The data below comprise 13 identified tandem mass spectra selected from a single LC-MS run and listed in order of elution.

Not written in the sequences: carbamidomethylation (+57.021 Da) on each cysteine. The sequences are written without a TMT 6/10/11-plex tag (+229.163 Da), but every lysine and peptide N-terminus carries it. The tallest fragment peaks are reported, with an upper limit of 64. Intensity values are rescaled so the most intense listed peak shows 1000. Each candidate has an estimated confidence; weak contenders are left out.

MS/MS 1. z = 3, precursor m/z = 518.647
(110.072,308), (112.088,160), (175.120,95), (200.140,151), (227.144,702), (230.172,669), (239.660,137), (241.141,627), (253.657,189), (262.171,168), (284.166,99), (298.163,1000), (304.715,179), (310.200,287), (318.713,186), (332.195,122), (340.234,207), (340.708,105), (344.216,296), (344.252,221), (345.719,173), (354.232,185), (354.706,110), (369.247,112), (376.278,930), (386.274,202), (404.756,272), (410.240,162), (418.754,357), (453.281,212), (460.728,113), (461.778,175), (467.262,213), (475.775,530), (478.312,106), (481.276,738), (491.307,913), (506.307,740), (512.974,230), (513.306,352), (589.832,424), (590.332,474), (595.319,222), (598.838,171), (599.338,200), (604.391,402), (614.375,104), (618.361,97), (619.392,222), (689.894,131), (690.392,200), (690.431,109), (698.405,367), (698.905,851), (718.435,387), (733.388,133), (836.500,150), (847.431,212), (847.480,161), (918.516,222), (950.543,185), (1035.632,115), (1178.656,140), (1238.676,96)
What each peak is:
  110.07 imm(H)
  112.09 imm(R-NH3)
  230.17 cleaved tag
  253.66 b2-NH3++
  262.17 b2++
  310.20 b3-NH3++
  318.71 b3++
  345.72 b4-NH3++
  354.23 b4++
  376.28 y1
  386.27 b1
  410.24 b5-NH3++
  418.75 b5++
  467.26 b6-NH3++
  475.78 b6++
  491.31 y2
  506.31 b2-NH3
  512.97 precursor-NH3+++
  513.31 precursor-NH3+++ isotope
  589.83 b8++
  590.33 b8++ isotope
  604.39 y3
  619.39 b3-NH3
  690.43 b4-NH3
  718.44 y4
  836.50 b5
  847.48 y5
  918.52 y6
  950.54 b6
  1178.66 b8
Likeliest peptide: RHLAENLDK
Confidence in the match: 0.99

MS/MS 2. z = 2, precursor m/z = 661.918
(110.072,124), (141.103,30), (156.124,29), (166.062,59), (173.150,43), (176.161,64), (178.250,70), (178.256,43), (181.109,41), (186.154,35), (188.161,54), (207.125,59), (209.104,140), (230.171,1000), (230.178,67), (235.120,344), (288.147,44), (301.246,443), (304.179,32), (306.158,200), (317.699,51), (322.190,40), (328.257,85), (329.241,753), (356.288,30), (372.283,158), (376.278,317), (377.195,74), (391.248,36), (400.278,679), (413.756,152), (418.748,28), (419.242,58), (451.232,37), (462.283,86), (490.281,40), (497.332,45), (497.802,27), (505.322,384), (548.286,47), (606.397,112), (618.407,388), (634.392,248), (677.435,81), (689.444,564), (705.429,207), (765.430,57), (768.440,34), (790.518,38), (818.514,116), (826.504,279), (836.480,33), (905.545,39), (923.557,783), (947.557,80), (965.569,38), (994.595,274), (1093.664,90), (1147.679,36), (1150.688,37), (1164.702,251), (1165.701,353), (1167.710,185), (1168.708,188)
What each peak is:
  110.07 imm(H)
  181.11 HA-CO internal
  207.13 PH-CO internal
  209.10 HA internal
  230.17 cleaved tag
  235.12 PH internal
  301.25 a1
  306.16 APH internal
  317.70 b4++
  322.19 HAI internal
  329.24 b1
  372.28 a2
  376.28 y1
  377.20 APHA internal
  400.28 b2
  413.76 y5++
  419.24 PHAI internal
  451.23 HAIE internal
  462.28 y6++
  497.33 b3
  497.80 y7++
  505.32 y2
  548.29 PHAIE internal
  606.40 a4
  618.41 y3
  634.39 b4
  677.44 a5
  689.44 y4
  705.43 b5
  790.52 a6
  818.51 b6
  826.50 y5
  905.55 y6-H2O
  923.56 y6
  947.56 b7
  994.60 y7
Likeliest peptide: VAPHAIEK
Confidence in the match: 0.99

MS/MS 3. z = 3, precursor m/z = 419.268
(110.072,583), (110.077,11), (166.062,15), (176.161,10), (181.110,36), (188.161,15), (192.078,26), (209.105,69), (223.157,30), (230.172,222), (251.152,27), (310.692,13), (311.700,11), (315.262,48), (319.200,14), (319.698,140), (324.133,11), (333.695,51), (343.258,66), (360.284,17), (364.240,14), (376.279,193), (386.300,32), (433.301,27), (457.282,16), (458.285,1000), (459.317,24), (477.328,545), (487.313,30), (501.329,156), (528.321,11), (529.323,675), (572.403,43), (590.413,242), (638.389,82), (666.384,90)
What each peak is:
  110.07 imm(H)
  181.11 AH-CO internal
  209.11 AH internal
  223.16 HL-CO internal
  230.17 cleaved tag
  251.15 HL internal
  315.26 a1
  324.13 DAH internal
  333.70 b4++
  343.26 b1
  364.24 y4++
  376.28 y1
  458.29 b2
  459.32 y2-H2O
  477.33 y2
  501.33 a3
  529.32 b3
  572.40 y3-H2O
  590.41 y3
  638.39 a4
  666.38 b4
Likeliest peptide: IDAHLTK
Confidence in the match: 0.99

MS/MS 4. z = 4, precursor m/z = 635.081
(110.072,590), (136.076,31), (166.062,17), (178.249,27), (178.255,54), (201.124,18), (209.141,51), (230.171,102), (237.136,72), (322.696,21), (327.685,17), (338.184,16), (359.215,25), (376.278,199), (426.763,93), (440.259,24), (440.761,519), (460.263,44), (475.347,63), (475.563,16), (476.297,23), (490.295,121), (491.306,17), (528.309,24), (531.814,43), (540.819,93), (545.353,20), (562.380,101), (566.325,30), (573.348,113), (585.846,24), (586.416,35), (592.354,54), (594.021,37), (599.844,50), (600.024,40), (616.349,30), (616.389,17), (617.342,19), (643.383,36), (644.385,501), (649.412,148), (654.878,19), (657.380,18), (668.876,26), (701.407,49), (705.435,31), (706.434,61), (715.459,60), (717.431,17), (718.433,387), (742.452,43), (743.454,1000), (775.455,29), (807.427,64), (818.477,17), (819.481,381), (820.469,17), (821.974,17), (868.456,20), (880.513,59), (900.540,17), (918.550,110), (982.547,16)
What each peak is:
  110.07 imm(H)
  136.08 imm(Y)
  230.17 cleaved tag
  376.28 y1
  491.31 y2
  592.35 y3
  705.44 y4
  982.55 y7
Likeliest peptide: AM(ox)PHTGNSYHTLGGYITDK
Confidence in the match: 0.90

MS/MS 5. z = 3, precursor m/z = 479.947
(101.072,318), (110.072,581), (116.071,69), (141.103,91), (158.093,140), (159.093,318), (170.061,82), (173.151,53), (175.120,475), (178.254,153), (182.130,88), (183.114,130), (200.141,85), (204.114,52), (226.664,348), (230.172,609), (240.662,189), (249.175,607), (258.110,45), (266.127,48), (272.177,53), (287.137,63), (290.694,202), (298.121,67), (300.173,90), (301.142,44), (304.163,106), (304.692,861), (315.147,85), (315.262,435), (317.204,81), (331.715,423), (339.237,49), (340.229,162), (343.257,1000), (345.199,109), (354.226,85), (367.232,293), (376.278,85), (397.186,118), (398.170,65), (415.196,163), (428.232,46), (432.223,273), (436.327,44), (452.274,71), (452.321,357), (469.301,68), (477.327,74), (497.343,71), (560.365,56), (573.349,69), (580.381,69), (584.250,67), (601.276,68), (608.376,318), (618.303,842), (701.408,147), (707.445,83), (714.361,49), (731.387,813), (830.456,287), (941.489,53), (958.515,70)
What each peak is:
  101.07 imm(Q)
  110.07 imm(H)
  158.09 y1-NH3
  159.09 imm(W)
  175.12 y1
  230.17 cleaved tag
  240.66 b2++
  258.11 QE internal
  266.13 HQ internal
  272.18 LW-CO internal
  287.14 y2-NH3
  300.17 LW internal
  301.14 y4-NH3++
  304.16 y2
  304.69 b3++
  315.15 WQ internal
  315.26 a1
  343.26 b1
  354.23 b4++
  415.20 y3-NH3
  428.23 LWQ internal
  432.22 y3
  452.32 a2
  580.38 a3
  601.28 y4-NH3
  608.38 b3
  618.30 y4
  707.45 b4
  714.36 y5-NH3
  731.39 y5
  830.46 y6
  941.49 y7-NH3
  958.52 y7
Likeliest peptide: IHQVLWQER
Confidence in the match: 0.99

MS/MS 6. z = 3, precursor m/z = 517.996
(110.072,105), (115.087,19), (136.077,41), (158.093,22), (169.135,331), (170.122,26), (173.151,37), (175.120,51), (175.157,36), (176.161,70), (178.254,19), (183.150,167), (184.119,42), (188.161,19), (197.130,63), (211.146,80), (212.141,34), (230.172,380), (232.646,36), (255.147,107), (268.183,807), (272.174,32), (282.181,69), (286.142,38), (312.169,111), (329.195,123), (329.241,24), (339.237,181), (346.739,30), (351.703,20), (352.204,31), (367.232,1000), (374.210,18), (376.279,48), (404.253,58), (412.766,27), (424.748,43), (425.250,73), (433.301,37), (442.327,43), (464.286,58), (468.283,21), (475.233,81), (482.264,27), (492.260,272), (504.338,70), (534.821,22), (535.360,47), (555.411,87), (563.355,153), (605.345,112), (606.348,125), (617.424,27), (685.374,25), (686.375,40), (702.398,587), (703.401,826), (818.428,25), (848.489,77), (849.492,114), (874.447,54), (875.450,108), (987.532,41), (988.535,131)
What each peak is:
  110.07 imm(H)
  230.17 cleaved tag
  329.24 b1
  346.74 b4++
  376.28 y1
  404.25 b5++
  433.30 y2
  442.33 b2
  468.28 b6++
  504.34 y3
  555.41 b3
  617.42 y4
Likeliest peptide: VILHDQIAGK
Confidence in the match: 0.90
Probably mixed in: HPVLGDPLYGPR, charge 3, m/z 517.30; its peaks: y1 175.12, y2 272.17, y3 329.20, b2 464.29, y4 492.26, b3 563.36, y5 605.35, y6 702.40, b6 848.49, y8 874.45, y9 987.53

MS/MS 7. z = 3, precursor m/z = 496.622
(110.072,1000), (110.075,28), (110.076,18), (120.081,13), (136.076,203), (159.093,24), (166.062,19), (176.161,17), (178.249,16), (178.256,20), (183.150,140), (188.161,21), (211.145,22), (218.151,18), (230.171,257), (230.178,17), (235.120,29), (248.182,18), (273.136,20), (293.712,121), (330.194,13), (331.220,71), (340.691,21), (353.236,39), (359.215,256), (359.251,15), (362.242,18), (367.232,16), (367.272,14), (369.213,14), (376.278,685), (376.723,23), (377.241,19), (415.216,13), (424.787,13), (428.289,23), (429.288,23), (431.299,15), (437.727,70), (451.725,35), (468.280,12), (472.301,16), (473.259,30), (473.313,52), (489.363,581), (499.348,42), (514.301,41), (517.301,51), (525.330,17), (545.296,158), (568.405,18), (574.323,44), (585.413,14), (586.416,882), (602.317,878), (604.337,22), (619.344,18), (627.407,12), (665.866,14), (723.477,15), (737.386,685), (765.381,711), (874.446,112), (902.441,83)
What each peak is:
  110.07 imm(H)
  136.08 imm(Y)
  159.09 imm(W)
  183.15 PL-CO internal
  211.15 PL internal
  230.17 cleaved tag
  235.12 HP internal
  293.71 y3++
  331.22 a1
  359.22 b1
  359.25 y1-NH3
  362.24 y4++
  376.28 y1
  451.73 b5++
  489.36 y2
  517.30 a2
  545.30 b2
  568.41 y3-H2O
  574.32 a3
  586.42 y3
  602.32 b3
  723.48 y4
  737.39 a4
  765.38 b4
  874.45 a5
  902.44 b5
Likeliest peptide: EWGYHPLK
Confidence in the match: 0.99

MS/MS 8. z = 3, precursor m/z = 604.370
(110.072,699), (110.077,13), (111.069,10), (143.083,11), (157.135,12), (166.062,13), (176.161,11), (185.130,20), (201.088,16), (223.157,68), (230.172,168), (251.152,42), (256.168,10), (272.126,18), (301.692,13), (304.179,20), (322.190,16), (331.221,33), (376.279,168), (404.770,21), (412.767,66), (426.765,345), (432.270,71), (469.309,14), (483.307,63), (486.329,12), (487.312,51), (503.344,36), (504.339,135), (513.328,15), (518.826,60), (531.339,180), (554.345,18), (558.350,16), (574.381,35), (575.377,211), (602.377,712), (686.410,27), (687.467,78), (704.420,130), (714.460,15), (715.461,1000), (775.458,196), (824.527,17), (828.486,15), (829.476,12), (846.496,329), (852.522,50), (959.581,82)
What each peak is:
  110.07 imm(H)
  143.08 AA internal
  157.14 AL-CO internal
  185.13 AL internal
  201.09 AE internal
  223.16 LH-CO internal
  230.17 cleaved tag
  251.15 LH internal
  256.17 IAA internal
  272.13 AAE internal
  322.19 ALH internal
  331.22 b1
  376.28 y1
  426.77 b6++
  432.27 b2
  483.31 b7++
  486.33 y2-H2O
  487.31 y2-NH3
  503.34 a3
  504.34 y2
  513.33 b3-H2O
  518.83 b8++
  531.34 b3
  554.35 b9++
  558.35 y3-NH3
  574.38 a4
  575.38 y3
  602.38 b4
  686.41 y4-H2O
  687.47 a5
  704.42 y4
  715.46 b5
  775.46 y5
  824.53 a6
  828.49 y6-H2O
  829.48 y6-NH3
  846.50 y6
  852.52 b6
  959.58 y7
Likeliest peptide: TTVALHIAAEAQK
Confidence in the match: 0.99

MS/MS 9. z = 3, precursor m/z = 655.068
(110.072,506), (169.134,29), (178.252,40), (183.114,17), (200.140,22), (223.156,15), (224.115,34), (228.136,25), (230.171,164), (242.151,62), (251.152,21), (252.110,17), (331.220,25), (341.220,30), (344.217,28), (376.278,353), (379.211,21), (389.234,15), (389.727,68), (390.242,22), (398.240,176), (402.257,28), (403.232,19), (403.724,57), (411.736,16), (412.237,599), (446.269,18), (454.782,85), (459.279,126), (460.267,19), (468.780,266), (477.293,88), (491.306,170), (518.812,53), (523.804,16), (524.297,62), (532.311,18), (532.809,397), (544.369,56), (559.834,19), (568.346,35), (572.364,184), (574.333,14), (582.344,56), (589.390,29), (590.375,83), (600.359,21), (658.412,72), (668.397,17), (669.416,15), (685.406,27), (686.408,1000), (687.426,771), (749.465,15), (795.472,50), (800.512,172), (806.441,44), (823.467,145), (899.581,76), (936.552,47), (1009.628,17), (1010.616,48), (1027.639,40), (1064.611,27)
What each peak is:
  110.07 imm(H)
  200.14 IN-CO internal
  223.16 HL-CO internal
  224.12 NH-CO internal
  228.14 IN internal
  230.17 cleaved tag
  242.15 LQ internal
  251.15 HL internal
  252.11 NH internal
  331.22 b1
  341.22 LQV internal
  344.22 y4++
  376.28 y1
  379.21 HLQ internal
  402.26 b2
  403.23 b6-H2O++
  403.72 b6-NH3++
  412.24 b6++
  459.28 b3
  460.27 b7-NH3++
  468.78 b7++
  491.31 y2
  523.80 b8-H2O++
  524.30 b8-NH3++
  532.81 b8++
  544.37 a4
  572.36 b4
  582.34 b9++
  590.38 y3
  658.41 a5
  668.40 b5-H2O
  669.42 y4-H2O
  686.41 b5
  687.43 y4
  795.47 a6
  800.51 y5
  806.44 b6-NH3
  823.47 b6
  899.58 y6
  936.55 b7
  1009.63 y7-H2O
  1010.62 y7-NH3
  1027.64 y7
  1064.61 b8
Likeliest peptide: TAGINHLQVLPVDK
Confidence in the match: 0.99

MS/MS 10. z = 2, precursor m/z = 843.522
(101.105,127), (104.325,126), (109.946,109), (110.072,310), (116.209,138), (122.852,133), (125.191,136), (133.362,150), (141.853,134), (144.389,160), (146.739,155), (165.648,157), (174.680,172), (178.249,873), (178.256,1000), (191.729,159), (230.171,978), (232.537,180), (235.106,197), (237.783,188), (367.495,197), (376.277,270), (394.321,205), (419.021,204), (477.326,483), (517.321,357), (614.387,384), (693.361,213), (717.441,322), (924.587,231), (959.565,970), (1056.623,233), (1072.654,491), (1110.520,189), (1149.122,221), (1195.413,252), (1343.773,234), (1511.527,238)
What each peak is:
  110.07 imm(H)
  230.17 cleaved tag
  376.28 y1
  477.33 y2
  517.32 b3
  614.39 y3
  717.44 b5
  959.57 b7
  1056.62 y7
  1072.65 b8
  1343.77 y10
Likeliest peptide: LSSLSIEIHTK
Confidence in the match: 0.99

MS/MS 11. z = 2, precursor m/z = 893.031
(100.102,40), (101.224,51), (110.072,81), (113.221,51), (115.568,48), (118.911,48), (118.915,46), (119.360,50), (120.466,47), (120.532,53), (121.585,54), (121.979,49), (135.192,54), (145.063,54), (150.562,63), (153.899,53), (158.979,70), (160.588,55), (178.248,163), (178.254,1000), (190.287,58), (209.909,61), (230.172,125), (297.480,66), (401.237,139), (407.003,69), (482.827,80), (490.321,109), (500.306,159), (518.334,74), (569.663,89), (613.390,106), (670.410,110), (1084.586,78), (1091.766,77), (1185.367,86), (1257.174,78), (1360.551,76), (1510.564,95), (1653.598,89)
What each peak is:
  110.07 imm(H)
  230.17 cleaved tag
  401.24 b2
  490.32 y2
  500.31 b3
  613.39 b4
  670.41 b5
Likeliest peptide: NGVIGFVEHLNK
Confidence in the match: 0.90

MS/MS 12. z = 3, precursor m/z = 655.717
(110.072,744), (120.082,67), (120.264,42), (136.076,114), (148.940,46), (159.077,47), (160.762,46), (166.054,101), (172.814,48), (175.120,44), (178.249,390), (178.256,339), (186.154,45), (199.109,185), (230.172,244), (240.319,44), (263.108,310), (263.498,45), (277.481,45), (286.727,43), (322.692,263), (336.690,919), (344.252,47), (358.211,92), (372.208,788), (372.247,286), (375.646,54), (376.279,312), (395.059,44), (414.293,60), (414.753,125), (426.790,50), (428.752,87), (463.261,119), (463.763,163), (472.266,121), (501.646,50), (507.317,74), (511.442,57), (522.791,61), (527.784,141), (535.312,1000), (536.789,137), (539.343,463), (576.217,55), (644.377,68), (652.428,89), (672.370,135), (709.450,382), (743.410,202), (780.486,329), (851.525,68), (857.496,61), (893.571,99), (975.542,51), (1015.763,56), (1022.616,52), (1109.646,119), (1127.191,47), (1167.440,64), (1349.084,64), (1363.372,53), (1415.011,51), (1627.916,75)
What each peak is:
  110.07 imm(H)
  136.08 imm(Y)
  230.17 cleaved tag
  336.69 b4++
  344.25 a2
  372.21 b5++
  372.25 b2
  376.28 y1
  428.75 b6++
  463.26 b7-H2O++
  472.27 b7++
  507.32 a3
  527.78 b8-H2O++
  535.31 b3
  536.79 b8++
  539.34 y2
  644.38 a4
  652.43 y3
  672.37 b4
  709.45 y4
  743.41 b5
  780.49 y5
  893.57 y6
  1022.62 y7
  1109.65 y8
Likeliest peptide: AAYHAISELAGLYK
Confidence in the match: 0.99

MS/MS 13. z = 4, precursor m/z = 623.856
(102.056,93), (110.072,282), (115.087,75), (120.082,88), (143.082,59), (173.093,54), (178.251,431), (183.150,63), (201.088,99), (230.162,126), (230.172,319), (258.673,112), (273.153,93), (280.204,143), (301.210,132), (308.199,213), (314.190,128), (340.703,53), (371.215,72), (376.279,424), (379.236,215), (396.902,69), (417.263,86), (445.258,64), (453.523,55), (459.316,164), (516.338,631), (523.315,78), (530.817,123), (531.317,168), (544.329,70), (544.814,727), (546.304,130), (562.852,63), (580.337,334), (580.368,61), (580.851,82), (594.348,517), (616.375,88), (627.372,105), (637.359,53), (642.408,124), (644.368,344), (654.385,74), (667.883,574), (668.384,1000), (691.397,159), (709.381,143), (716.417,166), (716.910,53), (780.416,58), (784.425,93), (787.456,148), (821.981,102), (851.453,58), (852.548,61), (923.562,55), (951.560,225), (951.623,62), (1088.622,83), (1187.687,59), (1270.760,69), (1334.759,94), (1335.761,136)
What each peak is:
  102.06 imm(E)
  110.07 imm(H)
  115.09 AA-CO internal
  120.08 imm(F)
  143.08 AA internal
  173.09 AE-CO internal
  201.09 AE internal
  230.17 cleaved tag
  301.21 b1
  308.20 PPL internal
  376.28 y1
  379.24 PPIA internal
  445.26 PPLH internal
  459.32 y2-CH4SO
  516.34 y3-CH4SO
  523.32 y2
  544.33 PPLHV internal
  544.81 b8++
  580.34 y3
  580.37 b4-CH4SO
  594.35 b9++
  616.38 a4
  644.37 b4
  667.88 b10++
  691.40 PPLHVF internal
  709.38 y4
  716.42 y5-CH4SO
  780.42 y5
  787.46 y6-CH4SO
  851.45 y6
  923.56 a7
  951.56 b7
  1088.62 b8
  1187.69 b9
  1270.76 b10-CH4SO
  1334.76 b10
  1335.76 b10 isotope
Likeliest peptide: APM(ox)VPPLHVFPPIAAEGM(ox)K
Confidence in the match: 0.99

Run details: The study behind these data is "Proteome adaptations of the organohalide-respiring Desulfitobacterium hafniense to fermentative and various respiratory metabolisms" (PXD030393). In terms of species, the sample is from Desulfitobacterium hafniense DCB-2. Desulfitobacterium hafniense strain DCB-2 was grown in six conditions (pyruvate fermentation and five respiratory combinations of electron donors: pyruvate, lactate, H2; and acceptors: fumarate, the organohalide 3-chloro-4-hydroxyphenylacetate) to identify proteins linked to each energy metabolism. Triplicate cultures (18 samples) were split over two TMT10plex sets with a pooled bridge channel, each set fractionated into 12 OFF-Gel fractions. Sample conditions: strain: DCB-2; material: cells; extract: OFF-Gel peptide fraction; fraction: 09. Protein cleavage by trypsin. Precursors were fragmented using HCD; instrument: Orbitrap Fusion Lumos.